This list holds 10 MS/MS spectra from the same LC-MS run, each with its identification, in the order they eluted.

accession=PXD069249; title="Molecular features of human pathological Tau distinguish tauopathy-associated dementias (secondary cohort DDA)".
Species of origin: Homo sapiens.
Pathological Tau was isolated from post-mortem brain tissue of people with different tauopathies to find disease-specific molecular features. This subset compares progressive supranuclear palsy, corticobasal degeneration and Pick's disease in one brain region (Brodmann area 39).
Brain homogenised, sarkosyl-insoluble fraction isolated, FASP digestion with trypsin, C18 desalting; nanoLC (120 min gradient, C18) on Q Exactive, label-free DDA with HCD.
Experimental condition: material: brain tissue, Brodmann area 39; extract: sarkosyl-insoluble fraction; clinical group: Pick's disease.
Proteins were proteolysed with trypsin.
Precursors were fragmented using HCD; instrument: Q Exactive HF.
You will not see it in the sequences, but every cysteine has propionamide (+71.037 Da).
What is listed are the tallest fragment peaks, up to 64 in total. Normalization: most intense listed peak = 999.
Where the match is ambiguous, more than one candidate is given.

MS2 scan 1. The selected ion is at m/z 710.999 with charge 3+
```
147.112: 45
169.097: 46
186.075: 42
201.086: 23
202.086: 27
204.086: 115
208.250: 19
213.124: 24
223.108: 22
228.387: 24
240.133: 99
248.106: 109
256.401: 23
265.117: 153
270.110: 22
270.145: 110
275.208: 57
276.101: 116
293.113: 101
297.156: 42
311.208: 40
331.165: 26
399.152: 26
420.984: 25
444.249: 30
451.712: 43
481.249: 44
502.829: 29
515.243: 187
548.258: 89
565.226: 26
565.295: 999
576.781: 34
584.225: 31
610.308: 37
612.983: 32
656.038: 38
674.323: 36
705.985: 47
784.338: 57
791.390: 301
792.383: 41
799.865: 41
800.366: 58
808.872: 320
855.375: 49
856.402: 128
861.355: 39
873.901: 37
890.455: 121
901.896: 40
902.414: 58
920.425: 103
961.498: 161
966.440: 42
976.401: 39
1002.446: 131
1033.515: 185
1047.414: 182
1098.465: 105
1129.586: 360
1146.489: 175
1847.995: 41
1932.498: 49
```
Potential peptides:
1. KAEGEPGDEGQLEDKGSQEK (prob. 90%)
Chemical formula: C86H139N25O38 | From protein: Transcription elongation factor A protein-like 6 (TCEAL6, Q6IPX3)
Explained peaks:
```
147.112: 45 (y1)
169.097: 46 (?)
186.075: 42 (?)
201.086: 23 (?)
202.086: 27 (?)
204.086: 115 (?)
208.250: 19 (?)
213.124: 24 (?)
223.108: 22 (?)
228.387: 24 (?)
240.133: 99 (?)
248.106: 109 (?)
256.401: 23 (?)
265.117: 153 (?)
270.110: 22 (?)
270.145: 110 (?)
275.208: 57 (?)
276.101: 116 (?)
293.113: 101 (?)
297.156: 42 (?)
311.208: 40 (?)
331.165: 26 (?)
399.152: 26 (int EPGD)
420.984: 25 (?)
444.249: 30 (?)
451.712: 43 (y8-H2O²⁺)
481.249: 44 (?)
502.829: 29 (?)
515.243: 187 (b5)
548.258: 89 (y5)
565.226: 26 (?)
565.295: 999 (?)
576.781: 34 (?)
584.225: 31 (int PGDEGQ)
610.308: 37 (?)
612.983: 32 (?)
656.038: 38 (?)
674.323: 36 (y12²⁺)
705.985: 47 (?)
784.338: 57 (b8)
791.390: 301 (y7)
792.383: 41 (?)
799.865: 41 (y15-H2O²⁺)
800.366: 58 (y15-NH3²⁺)
808.872: 320 (y15²⁺)
855.375: 49 (b17-H2O²⁺)
856.402: 128 (?)
861.355: 39 (?)
873.901: 37 (?)
890.455: 121 (?)
901.896: 40 (y17²⁺)
902.414: 58 (y8-H2O)
920.425: 103 (y8)
961.498: 161 (?)
966.440: 42 (y18²⁺)
976.401: 39 (?)
1002.446: 131 (?)
1033.515: 185 (y9)
1047.414: 182 (?)
1098.465: 105 (b11)
1129.586: 360 (?)
1146.489: 175 (?)
1847.995: 41 (?)
1932.498: 49 (?)
```

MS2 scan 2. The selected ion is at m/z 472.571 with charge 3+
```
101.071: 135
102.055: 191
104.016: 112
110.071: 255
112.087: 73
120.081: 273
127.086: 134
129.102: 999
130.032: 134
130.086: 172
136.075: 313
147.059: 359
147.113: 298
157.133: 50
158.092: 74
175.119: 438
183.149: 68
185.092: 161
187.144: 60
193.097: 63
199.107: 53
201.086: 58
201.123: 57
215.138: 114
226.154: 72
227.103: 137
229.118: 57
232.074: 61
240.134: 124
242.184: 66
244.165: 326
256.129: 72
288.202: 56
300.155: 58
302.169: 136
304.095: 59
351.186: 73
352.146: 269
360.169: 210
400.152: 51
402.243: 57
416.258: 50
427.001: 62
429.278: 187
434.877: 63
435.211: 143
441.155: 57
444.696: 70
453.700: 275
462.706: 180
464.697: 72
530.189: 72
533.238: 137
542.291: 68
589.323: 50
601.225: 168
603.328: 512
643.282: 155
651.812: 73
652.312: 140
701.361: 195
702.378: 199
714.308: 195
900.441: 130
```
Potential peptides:
1. LPECEAVCGKPK (prob. 99%)
Chemical formula: C60H102N16O19S2
Explained peaks:
```
101.071: 135 (?)
102.055: 191 (imm(E))
104.016: 112 (?)
110.071: 255 (?)
112.087: 73 (?)
120.081: 273 (?)
127.086: 134 (?)
129.102: 999 (y1-H2O)
130.032: 134 (?)
130.086: 172 (y1-NH3)
136.075: 313 (?)
147.059: 359 (?)
147.113: 298 (y1)
157.133: 50 (?)
158.092: 74 (?)
175.119: 438 (?)
183.149: 68 (a2)
185.092: 161 (?)
187.144: 60 (?)
193.097: 63 (?)
199.107: 53 (?)
201.086: 58 (?)
201.123: 57 (?)
215.138: 114 (?)
226.154: 72 (y2-H2O)
227.103: 137 (?)
229.118: 57 (?)
232.074: 61 (?)
240.134: 124 (?)
242.184: 66 (?)
244.165: 326 (y2)
256.129: 72 (?)
288.202: 56 (?)
300.155: 58 (int EAV)
302.169: 136 (y5²⁺)
304.095: 59 (?)
351.186: 73 (?)
352.146: 269 (?)
360.169: 210 (int CGK)
400.152: 51 (?)
402.243: 57 (?)
416.258: 50 (?)
427.001: 62 (?)
429.278: 187 (y4)
434.877: 63 (y11³⁺)
435.211: 143 (?)
441.155: 57 (?)
444.696: 70 (?)
453.700: 275 (?)
462.706: 180 (?)
464.697: 72 (?)
530.189: 72 (int PECE)
533.238: 137 (?)
542.291: 68 (?)
589.323: 50 (?)
601.225: 168 (int PECEA)
603.328: 512 (y5)
643.282: 155 (b5)
651.812: 73 (y11²⁺)
652.312: 140 (?)
701.361: 195 (?)
702.378: 199 (?)
714.308: 195 (b6)
900.441: 130 (?)
```

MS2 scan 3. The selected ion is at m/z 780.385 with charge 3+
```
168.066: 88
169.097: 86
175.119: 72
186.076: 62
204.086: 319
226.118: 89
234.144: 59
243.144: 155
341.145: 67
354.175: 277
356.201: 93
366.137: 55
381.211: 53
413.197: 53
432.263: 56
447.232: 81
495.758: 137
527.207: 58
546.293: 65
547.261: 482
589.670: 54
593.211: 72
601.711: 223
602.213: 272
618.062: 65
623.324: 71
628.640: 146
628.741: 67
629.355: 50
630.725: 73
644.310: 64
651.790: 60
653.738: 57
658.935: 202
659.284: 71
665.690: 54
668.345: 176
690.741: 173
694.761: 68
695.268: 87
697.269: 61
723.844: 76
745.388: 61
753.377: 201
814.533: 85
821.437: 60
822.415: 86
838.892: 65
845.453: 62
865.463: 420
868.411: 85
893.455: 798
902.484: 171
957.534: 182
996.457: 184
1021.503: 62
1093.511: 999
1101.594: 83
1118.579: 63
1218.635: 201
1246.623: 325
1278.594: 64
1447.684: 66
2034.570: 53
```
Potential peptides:
1. AGARPGGTPGAPAGQPGADGESVFSK (prob. 99%)
Chemical formula: C99H155N31O35 | From protein: Protein bassoon (BSN, Q9UPA5)
Explained peaks:
```
168.066: 88 (?)
169.097: 86 (int AP)
175.119: 72 (?)
186.076: 62 (?)
204.086: 319 (?)
226.118: 89 (int QP)
234.144: 59 (y2)
243.144: 155 (?)
341.145: 67 (int PGAD)
354.175: 277 (int PAGQ)
356.201: 93 (b4)
366.137: 55 (?)
381.211: 53 (y3)
413.197: 53 (?)
432.263: 56 (?)
447.232: 81 (b11²⁺)
495.758: 137 (b12²⁺)
527.207: 58 (int PGADGE)
546.293: 65 (?)
547.261: 482 (y11²⁺)
589.670: 54 (?)
593.211: 72 (?)
601.711: 223 (?)
602.213: 272 (?)
618.062: 65 (?)
623.324: 71 (?)
628.640: 146 (?)
628.741: 67 (?)
629.355: 50 (?)
630.725: 73 (?)
644.310: 64 (?)
651.790: 60 (?)
653.738: 57 (?)
658.935: 202 (?)
659.284: 71 (?)
665.690: 54 (?)
668.345: 176 (b8)
690.741: 173 (?)
694.761: 68 (?)
695.268: 87 (?)
697.269: 61 (?)
723.844: 76 (y15²⁺)
745.388: 61 (?)
753.377: 201 (y7)
814.533: 85 (?)
821.437: 60 (?)
822.415: 86 (b10)
838.892: 65 (?)
845.453: 62 (?)
865.463: 420 (a11)
868.411: 85 (y8)
893.455: 798 (b11)
902.484: 171 (?)
957.534: 182 (?)
996.457: 184 (y10)
1021.503: 62 (?)
1093.511: 999 (y11)
1101.594: 83 (?)
1118.579: 63 (?)
1218.635: 201 (a15)
1246.623: 325 (b15)
1278.594: 64 (y13)
1447.684: 66 (?)
2034.570: 53 (?)
```

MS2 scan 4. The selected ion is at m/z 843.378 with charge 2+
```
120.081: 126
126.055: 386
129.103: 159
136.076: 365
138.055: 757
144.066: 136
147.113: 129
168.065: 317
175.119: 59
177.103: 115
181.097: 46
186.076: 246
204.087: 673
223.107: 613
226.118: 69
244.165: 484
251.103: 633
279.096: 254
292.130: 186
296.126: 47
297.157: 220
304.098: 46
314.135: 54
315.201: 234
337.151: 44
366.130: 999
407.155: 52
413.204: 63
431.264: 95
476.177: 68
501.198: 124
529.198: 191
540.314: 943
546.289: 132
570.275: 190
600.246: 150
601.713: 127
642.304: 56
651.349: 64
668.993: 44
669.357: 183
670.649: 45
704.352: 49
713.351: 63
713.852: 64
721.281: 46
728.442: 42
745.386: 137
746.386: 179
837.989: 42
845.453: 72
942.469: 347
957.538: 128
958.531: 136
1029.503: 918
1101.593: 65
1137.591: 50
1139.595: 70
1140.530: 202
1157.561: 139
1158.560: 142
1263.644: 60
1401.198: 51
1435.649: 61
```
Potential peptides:
1. SYDYQSVCEPGAAPK (prob. 99%)
Chemical formula: C73H108N18O26S | From protein: Voltage-dependent calcium channel subunit alpha-2/delta-1 (CACNA2D1, P54289)
Explained peaks:
```
120.081: 126 (?)
126.055: 386 (?)
129.103: 159 (y1-H2O)
136.076: 365 (imm(Y))
138.055: 757 (?)
144.066: 136 (?)
147.113: 129 (y1)
168.065: 317 (?)
175.119: 59 (?)
177.103: 115 (?)
181.097: 46 (?)
186.076: 246 (?)
204.087: 673 (?)
223.107: 613 (a2)
226.118: 69 (int PGA)
244.165: 484 (y2)
251.103: 633 (b2)
279.096: 254 (int YD)
292.130: 186 (int YQ)
296.126: 47 (?)
297.157: 220 (int PGAA)
304.098: 46 (int CE)
314.135: 54 (?)
315.201: 234 (y3)
337.151: 44 (?)
366.130: 999 (b3)
407.155: 52 (int DYQ)
413.204: 63 (y8-H2O²⁺)
431.264: 95 (?)
476.177: 68 (?)
501.198: 124 (a4)
529.198: 191 (b4)
540.314: 943 (y6)
546.289: 132 (?)
570.275: 190 (y11-H2O²⁺)
600.246: 150 (?)
601.713: 127 (?)
642.304: 56 (?)
651.349: 64 (y7-H2O)
668.993: 44 (?)
669.357: 183 (y7)
670.649: 45 (?)
704.352: 49 (?)
713.351: 63 (?)
713.852: 64 (?)
721.281: 46 (?)
728.442: 42 (?)
745.386: 137 (?)
746.386: 179 (?)
837.989: 42 (?)
845.453: 72 (?)
942.469: 347 (y9)
957.538: 128 (?)
958.531: 136 (?)
1029.503: 918 (y10)
1101.593: 65 (?)
1137.591: 50 (?)
1139.595: 70 (?)
1140.530: 202 (y11-NH3)
1157.561: 139 (y11)
1158.560: 142 (y11 iso1)
1263.644: 60 (?)
1401.198: 51 (?)
1435.649: 61 (y13)
```

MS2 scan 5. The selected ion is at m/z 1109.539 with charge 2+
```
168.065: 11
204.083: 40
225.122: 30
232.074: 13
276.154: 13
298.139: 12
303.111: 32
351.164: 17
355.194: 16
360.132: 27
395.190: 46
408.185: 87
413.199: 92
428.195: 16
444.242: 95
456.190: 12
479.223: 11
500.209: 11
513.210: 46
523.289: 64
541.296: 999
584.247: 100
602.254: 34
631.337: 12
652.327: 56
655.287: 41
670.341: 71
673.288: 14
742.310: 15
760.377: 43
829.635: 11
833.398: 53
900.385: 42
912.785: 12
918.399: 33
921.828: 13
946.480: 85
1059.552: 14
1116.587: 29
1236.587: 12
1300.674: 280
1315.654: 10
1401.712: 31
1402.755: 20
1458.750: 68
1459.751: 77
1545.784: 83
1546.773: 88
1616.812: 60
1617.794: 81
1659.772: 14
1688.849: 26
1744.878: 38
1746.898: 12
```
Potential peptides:
1. ELGCGAASGTPSGILYEPPAEK (prob. 99%)
Chemical formula: C96H152N24O34S | From protein: CD5 antigen-like (CD5L, O43866)
Explained peaks:
```
168.065: 11 (?)
204.083: 40 (?)
225.122: 30 (b2-H2O)
232.074: 13 (int GC)
276.154: 13 (y2)
298.139: 12 (int PAE)
303.111: 32 (int CGA)
351.164: 17 (?)
355.194: 16 (int PSGI)
360.132: 27 (int GCGA)
395.190: 46 (int EPPA)
408.185: 87 (?)
413.199: 92 (?)
428.195: 16 (?)
444.242: 95 (y4)
456.190: 12 (b4-H2O)
479.223: 11 (?)
500.209: 11 (?)
513.210: 46 (b5-H2O)
523.289: 64 (y5-H2O)
541.296: 999 (y5)
584.247: 100 (b6-H2O)
602.254: 34 (b6)
631.337: 12 (?)
652.327: 56 (y6-H2O)
655.287: 41 (b7-H2O)
670.341: 71 (y6)
673.288: 14 (b7)
742.310: 15 (b8-H2O)
760.377: 43 (?)
829.635: 11 (?)
833.398: 53 (y7)
900.385: 42 (b10-H2O)
912.785: 12 (?)
918.399: 33 (b10)
921.828: 13 (?)
946.480: 85 (y8)
1059.552: 14 (y9)
1116.587: 29 (y10)
1236.587: 12 (?)
1300.674: 280 (y12)
1315.654: 10 (?)
1401.712: 31 (y13)
1402.755: 20 (?)
1458.750: 68 (y14)
1459.751: 77 (y14 iso1)
1545.784: 83 (y15)
1546.773: 88 (?)
1616.812: 60 (y16)
1617.794: 81 (?)
1659.772: 14 (b17-H2O)
1688.849: 26 (?)
1744.878: 38 (y18)
1746.898: 12 (?)
```

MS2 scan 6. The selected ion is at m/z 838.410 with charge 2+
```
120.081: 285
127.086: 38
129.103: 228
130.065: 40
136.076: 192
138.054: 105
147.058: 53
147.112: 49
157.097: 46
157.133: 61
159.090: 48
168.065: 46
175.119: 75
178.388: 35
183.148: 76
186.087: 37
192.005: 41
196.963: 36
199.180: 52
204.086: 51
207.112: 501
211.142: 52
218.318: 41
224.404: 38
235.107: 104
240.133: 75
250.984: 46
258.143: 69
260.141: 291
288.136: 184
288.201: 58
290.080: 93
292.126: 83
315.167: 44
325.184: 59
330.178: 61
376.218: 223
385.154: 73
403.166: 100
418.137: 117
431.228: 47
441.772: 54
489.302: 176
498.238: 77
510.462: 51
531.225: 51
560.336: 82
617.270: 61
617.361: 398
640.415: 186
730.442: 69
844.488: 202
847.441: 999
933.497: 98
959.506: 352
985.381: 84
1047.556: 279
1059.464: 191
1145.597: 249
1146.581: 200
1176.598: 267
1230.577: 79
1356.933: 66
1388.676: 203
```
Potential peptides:
1. ICDQWDNLGALTQK (prob. 99%)
Chemical formula: C72H114N20O24S | From protein: Alpha-actinin-1 (ACTN1, P12814)
Explained peaks:
```
120.081: 285 (?)
127.086: 38 (?)
129.103: 228 (y1-H2O)
130.065: 40 (?)
136.076: 192 (?)
138.054: 105 (?)
147.058: 53 (?)
147.112: 49 (y1)
157.097: 46 (?)
157.133: 61 (?)
159.090: 48 (imm(W))
168.065: 46 (?)
175.119: 75 (?)
178.388: 35 (?)
183.148: 76 (?)
186.087: 37 (?)
192.005: 41 (?)
196.963: 36 (?)
199.180: 52 (?)
204.086: 51 (?)
207.112: 501 (?)
211.142: 52 (?)
218.318: 41 (?)
224.404: 38 (?)
235.107: 104 (?)
240.133: 75 (?)
250.984: 46 (?)
258.143: 69 (y2-NH3)
260.141: 291 (a2)
288.136: 184 (b2)
288.201: 58 (?)
290.080: 93 (?)
292.126: 83 (?)
315.167: 44 (?)
325.184: 59 (?)
330.178: 61 (?)
376.218: 223 (y3)
385.154: 73 (b3-H2O)
403.166: 100 (b3)
418.137: 117 (int CDQ)
431.228: 47 (?)
441.772: 54 (?)
489.302: 176 (y4)
498.238: 77 (?)
510.462: 51 (?)
531.225: 51 (b4)
560.336: 82 (y5)
617.270: 61 (?)
617.361: 398 (y6)
640.415: 186 (?)
730.442: 69 (y7)
844.488: 202 (y8)
847.441: 999 (?)
933.497: 98 (?)
959.506: 352 (y9)
985.381: 84 (?)
1047.556: 279 (?)
1059.464: 191 (b8)
1145.597: 249 (y10)
1146.581: 200 (?)
1176.598: 267 (?)
1230.577: 79 (?)
1356.933: 66 (?)
1388.676: 203 (y12)
```

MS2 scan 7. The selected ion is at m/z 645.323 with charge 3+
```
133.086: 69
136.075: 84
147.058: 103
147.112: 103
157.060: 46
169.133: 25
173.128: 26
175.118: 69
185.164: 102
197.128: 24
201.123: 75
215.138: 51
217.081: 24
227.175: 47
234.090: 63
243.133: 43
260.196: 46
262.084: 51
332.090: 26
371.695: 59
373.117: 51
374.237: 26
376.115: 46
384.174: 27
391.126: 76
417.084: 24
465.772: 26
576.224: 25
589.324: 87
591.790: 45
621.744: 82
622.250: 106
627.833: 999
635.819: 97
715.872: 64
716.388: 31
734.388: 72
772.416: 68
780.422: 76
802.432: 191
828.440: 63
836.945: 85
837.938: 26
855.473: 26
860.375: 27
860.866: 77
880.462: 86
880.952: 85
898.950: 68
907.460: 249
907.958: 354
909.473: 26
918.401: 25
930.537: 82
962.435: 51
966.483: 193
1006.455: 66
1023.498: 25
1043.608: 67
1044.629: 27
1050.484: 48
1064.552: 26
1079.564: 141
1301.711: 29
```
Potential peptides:
1. CSELEEELKNVTNNLK (prob. 99%)
Chemical formula: C80H136N22O31S | From protein: Tropomyosin alpha-3 chain (TPM3, P06753)
Explained peaks:
```
133.086: 69 (?)
136.075: 84 (?)
147.058: 103 (a1)
147.112: 103 (y1)
157.060: 46 (?)
169.133: 25 (?)
173.128: 26 (?)
175.118: 69 (?)
185.164: 102 (?)
197.128: 24 (?)
201.123: 75 (?)
215.138: 51 (?)
217.081: 24 (?)
227.175: 47 (?)
234.090: 63 (a2)
243.133: 43 (?)
260.196: 46 (y2)
262.084: 51 (b2)
332.090: 26 (?)
371.695: 59 (?)
373.117: 51 (b3-H2O)
374.237: 26 (y3)
376.115: 46 (?)
384.174: 27 (?)
391.126: 76 (b3)
417.084: 24 (?)
465.772: 26 (y8²⁺)
576.224: 25 (?)
589.324: 87 (y5)
591.790: 45 (?)
621.744: 82 (?)
622.250: 106 (?)
627.833: 999 (?)
635.819: 97 (?)
715.872: 64 (y12²⁺)
716.388: 31 (?)
734.388: 72 (?)
772.416: 68 (y13²⁺)
780.422: 76 (?)
802.432: 191 (y7)
828.440: 63 (y14-NH3²⁺)
836.945: 85 (y14²⁺)
837.938: 26 (?)
855.473: 26 (?)
860.375: 27 (?)
860.866: 77 (?)
880.462: 86 (y15²⁺)
880.952: 85 (?)
898.950: 68 (?)
907.460: 249 (?)
907.958: 354 (?)
909.473: 26 (?)
918.401: 25 (?)
930.537: 82 (y8)
962.435: 51 (?)
966.483: 193 (?)
1006.455: 66 (?)
1023.498: 25 (?)
1043.608: 67 (y9)
1044.629: 27 (?)
1050.484: 48 (?)
1064.552: 26 (?)
1079.564: 141 (?)
1301.711: 29 (y11)
```

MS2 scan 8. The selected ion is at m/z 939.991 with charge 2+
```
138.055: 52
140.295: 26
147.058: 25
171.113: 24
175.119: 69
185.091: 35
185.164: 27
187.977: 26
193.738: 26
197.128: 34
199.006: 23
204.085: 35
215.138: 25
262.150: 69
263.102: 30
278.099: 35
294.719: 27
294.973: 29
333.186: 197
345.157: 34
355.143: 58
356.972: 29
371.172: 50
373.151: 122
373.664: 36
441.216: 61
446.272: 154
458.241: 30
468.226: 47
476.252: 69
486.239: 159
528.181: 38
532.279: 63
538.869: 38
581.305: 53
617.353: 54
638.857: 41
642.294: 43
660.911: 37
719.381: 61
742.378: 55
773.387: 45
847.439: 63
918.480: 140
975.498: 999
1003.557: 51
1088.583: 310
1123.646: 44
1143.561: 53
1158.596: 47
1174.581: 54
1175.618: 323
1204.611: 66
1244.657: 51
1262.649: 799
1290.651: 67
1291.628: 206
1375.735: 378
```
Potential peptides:
1. GMTTLLSSLGAQCVIASR (prob. 99%)
Chemical formula: C78H139N23O26S2 | From protein: 2,4-dienoyl-CoA reductase [(3E)-enoyl-CoA-producing], mitochondrial (DECR1, Q16698)
Explained peaks:
```
138.055: 52 (?)
140.295: 26 (?)
147.058: 25 (?)
171.113: 24 (int LG)
175.119: 69 (y1)
185.091: 35 (?)
185.164: 27 (?)
187.977: 26 (?)
193.738: 26 (?)
197.128: 34 (int TL-H2O)
199.006: 23 (?)
204.085: 35 (?)
215.138: 25 (int TL)
262.150: 69 (y2)
263.102: 30 (?)
278.099: 35 (?)
294.719: 27 (?)
294.973: 29 (?)
333.186: 197 (y3)
345.157: 34 (?)
355.143: 58 (?)
356.972: 29 (?)
371.172: 50 (?)
373.151: 122 (b4-H2O)
373.664: 36 (?)
441.216: 61 (?)
446.272: 154 (y4)
458.241: 30 (int CVIA)
468.226: 47 (?)
476.252: 69 (?)
486.239: 159 (b5-H2O)
528.181: 38 (?)
532.279: 63 (?)
538.869: 38 (?)
581.305: 53 (?)
617.353: 54 (?)
638.857: 41 (?)
642.294: 43 (?)
660.911: 37 (?)
719.381: 61 (y6)
742.378: 55 (?)
773.387: 45 (b8-H2O)
847.439: 63 (y7)
918.480: 140 (y8)
975.498: 999 (y9)
1003.557: 51 (?)
1088.583: 310 (y10)
1123.646: 44 (?)
1143.561: 53 (b12-NH3)
1158.596: 47 (y11-NH3)
1174.581: 54 (?)
1175.618: 323 (y11)
1204.611: 66 (?)
1244.657: 51 (?)
1262.649: 799 (y12)
1290.651: 67 (?)
1291.628: 206 (?)
1375.735: 378 (y13)
```

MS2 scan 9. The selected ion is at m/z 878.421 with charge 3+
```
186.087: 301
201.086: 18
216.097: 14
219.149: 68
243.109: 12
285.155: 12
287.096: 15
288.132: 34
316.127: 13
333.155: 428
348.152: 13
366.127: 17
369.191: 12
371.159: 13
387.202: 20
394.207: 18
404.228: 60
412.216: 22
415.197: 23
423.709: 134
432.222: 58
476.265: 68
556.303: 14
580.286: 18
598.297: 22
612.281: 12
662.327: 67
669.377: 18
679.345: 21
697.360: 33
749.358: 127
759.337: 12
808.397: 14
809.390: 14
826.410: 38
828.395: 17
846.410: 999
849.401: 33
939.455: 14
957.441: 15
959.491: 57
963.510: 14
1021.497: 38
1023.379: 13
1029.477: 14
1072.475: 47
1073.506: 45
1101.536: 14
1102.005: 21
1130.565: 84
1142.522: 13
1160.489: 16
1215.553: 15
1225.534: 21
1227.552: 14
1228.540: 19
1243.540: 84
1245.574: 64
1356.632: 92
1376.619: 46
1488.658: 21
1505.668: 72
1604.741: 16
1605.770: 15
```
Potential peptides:
1. GQFVPVGGTWVEMDGNLPSGEAMVR (prob. 99%)
Chemical formula: C115H177N31O36S2 | From protein: Alpha-mannosidase 2C1 (MAN2C1, Q9NTJ4)
Explained peaks:
```
186.087: 301 (b2)
201.086: 18 (int EA)
216.097: 14 (int GGT)
219.149: 68 (?)
243.109: 12 (?)
285.155: 12 (int GNL)
287.096: 15 (int DGN)
288.132: 34 (int TW)
316.127: 13 (b3-NH3)
333.155: 428 (b3)
348.152: 13 (?)
366.127: 17 (?)
369.191: 12 (int TWV-H2O)
371.159: 13 (?)
387.202: 20 (int TWV)
394.207: 18 (?)
404.228: 60 (a4)
412.216: 22 (int NLPS)
415.197: 23 (b4-NH3)
423.709: 134 (y8²⁺)
432.222: 58 (b4)
476.265: 68 (y4)
556.303: 14 (?)
580.286: 18 (?)
598.297: 22 (int PVGGTW)
612.281: 12 (?)
662.327: 67 (y6)
669.377: 18 (?)
679.345: 21 (?)
697.360: 33 (?)
749.358: 127 (y7)
759.337: 12 (?)
808.397: 14 (?)
809.390: 14 (?)
826.410: 38 (b9-NH3)
828.395: 17 (y8-H2O)
846.410: 999 (y8)
849.401: 33 (?)
939.455: 14 (?)
957.441: 15 (?)
959.491: 57 (y9)
963.510: 14 (?)
1021.497: 38 (?)
1023.379: 13 (?)
1029.477: 14 (?)
1072.475: 47 (?)
1073.506: 45 (?)
1101.536: 14 (?)
1102.005: 21 (?)
1130.565: 84 (y11)
1142.522: 13 (y22-NH3²⁺)
1160.489: 16 (?)
1215.553: 15 (?)
1225.534: 21 (?)
1227.552: 14 (?)
1228.540: 19 (?)
1243.540: 84 (?)
1245.574: 64 (y12)
1356.632: 92 (?)
1376.619: 46 (y13)
1488.658: 21 (y14-NH3)
1505.668: 72 (y14)
1604.741: 16 (y15)
1605.770: 15 (?)
```

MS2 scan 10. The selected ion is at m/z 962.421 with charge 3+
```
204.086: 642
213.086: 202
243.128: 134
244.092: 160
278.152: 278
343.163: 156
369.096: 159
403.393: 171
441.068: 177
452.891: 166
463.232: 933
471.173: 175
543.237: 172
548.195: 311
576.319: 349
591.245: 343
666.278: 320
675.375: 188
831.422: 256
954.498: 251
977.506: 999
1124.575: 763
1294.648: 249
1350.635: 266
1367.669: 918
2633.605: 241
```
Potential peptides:
1. ASPDGYDCYFDNVGGEFSNTVIGQMK (prob. 90%)
Chemical formula: C125H181N31O44S2 | From protein: Prostaglandin reductase 1 (PTGR1, Q14914)
Explained peaks:
```
204.086: 642 (?)
213.086: 202 (int PD)
243.128: 134 (?)
244.092: 160 (int GGE)
278.152: 278 (y2)
343.163: 156 (int VGGE)
369.096: 159 (?)
403.393: 171 (?)
441.068: 177 (?)
452.891: 166 (?)
463.232: 933 (y4)
471.173: 175 (?)
543.237: 172 (?)
548.195: 311 (int PDGYD)
576.319: 349 (y5)
591.245: 343 (b6)
666.278: 320 (?)
675.375: 188 (y6)
831.422: 256 (?)
954.498: 251 (?)
977.506: 999 (y9)
1124.575: 763 (y10)
1294.648: 249 (?)
1350.635: 266 (y13-NH3)
1367.669: 918 (y13)
2633.605: 241 (?)
```